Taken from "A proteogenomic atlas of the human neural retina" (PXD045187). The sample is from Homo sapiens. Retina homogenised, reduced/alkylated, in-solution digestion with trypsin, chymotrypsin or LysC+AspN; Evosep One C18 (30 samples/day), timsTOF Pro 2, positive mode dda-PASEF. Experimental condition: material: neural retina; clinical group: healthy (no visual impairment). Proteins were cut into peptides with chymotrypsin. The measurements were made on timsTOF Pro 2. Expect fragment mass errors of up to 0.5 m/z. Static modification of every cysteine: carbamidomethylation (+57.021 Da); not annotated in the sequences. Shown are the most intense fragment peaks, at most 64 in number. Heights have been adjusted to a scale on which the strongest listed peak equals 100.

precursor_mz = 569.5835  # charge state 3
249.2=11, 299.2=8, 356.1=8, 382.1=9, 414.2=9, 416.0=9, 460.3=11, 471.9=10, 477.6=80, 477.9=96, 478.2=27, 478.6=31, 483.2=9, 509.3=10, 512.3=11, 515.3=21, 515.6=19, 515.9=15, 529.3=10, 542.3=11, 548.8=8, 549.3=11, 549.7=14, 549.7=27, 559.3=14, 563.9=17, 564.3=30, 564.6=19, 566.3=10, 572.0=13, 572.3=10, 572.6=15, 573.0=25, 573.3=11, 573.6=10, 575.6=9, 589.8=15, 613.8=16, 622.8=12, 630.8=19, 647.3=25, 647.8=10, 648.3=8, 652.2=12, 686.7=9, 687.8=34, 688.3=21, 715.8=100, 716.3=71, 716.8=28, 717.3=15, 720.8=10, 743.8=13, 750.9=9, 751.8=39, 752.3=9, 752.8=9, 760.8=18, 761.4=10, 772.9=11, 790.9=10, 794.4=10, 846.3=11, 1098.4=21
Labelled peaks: y10++ 589.8; y11++ 647.3; y12++ 715.8; y12+++ 477.9; b3 414.2; b4 529.3; b12++ 687.8; b13++ 751.8; a2 249.2
Top hit: YLHDDREGEGSDKW - 0.90
Molecular formula: C73H103N21O27; Theoretical neutral mass: 1705.7332 Da; Explained intensity: 27%; Backbone bonds with an ion: 5 of 13; Source protein: Thyroid hormone receptor-associated protein 3 (THRAP3, Q9Y2W1); Protein positions: 881-894; Taxon: Homo sapiens; Neutral mass: 1705.729 Da